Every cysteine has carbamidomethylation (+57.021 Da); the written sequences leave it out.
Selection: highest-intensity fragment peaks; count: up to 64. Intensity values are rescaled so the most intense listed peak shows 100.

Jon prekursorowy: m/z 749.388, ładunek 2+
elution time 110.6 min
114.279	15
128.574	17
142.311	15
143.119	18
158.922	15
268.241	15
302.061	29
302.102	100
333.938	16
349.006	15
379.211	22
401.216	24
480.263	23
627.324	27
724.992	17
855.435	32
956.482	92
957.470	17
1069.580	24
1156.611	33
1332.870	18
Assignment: LGGNSLTDIFTFGR
How sure: confident, 99%
Modified residues: none
Formula: C67H104N18O21
Monoisotopic mass: 1496.7623 Da
Explained intensity: 46%
Bonds covered: 7 of 13
From protein: Urocanate reductase (BSQ49_01200, A0A3Q8CL48)
Position in protein: 780-793
Species: Liquorilactobacillus hordei
Measured neutral mass: 1496.761 Da
Fragment assignments:
  143.12 a2
  379.21 y3
  480.26 y4
  627.32 y5
  855.44 y7
  956.48 y8
  1069.58 y9
  1156.61 y10

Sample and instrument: Cultures TCA-precipitated, acetone washed, urea lysis with glass-bead disruption, DTT reduction, chloroacetamide alkylation, trypsin digestion, C18 desalting; nanoLC C18 120 min gradient on Q Exactive HF, data-dependent HCD, label-free. The sample: organism: Liquorilactobacillus hordei; strain: TMW 1.1822; material: whole culture cells; treatment: none (single culture); time: 10 hour; medium: water kefir medium. The proteins had been digested by trypsin. Instrument: Q Exactive HF, HCD.